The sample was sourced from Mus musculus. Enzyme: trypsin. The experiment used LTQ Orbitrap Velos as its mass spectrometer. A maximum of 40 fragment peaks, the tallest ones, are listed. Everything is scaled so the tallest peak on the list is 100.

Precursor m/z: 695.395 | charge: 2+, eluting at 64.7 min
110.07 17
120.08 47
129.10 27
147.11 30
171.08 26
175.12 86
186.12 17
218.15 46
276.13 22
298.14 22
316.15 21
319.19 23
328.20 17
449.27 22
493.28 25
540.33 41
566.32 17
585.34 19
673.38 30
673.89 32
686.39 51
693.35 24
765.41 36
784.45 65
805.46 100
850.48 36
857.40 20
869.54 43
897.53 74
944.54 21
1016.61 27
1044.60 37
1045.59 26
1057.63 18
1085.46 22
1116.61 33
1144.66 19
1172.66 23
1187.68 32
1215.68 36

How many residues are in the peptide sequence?
It has 12 residues.

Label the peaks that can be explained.
147.11 is y1, 218.15 is y2, 493.28 is y4, 540.33 is b5, 319.19 is b6++, 784.45 is b7, 897.53 is b8, 449.27 is b8++, 1044.60 is b9, 1172.66 is b10, 129.10 is y1-H2O, 328.20 is y3-H2O, 869.54 is a8, 1016.61 is a9, 1144.66 is a10, 686.39 is precursor-H2O++, 120.08 is imm(F)

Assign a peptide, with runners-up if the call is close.
QRGVVPFIFQAK
Confidence: fairly confident

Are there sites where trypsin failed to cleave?
The enzyme failed to cut after R2, giving a count of 1.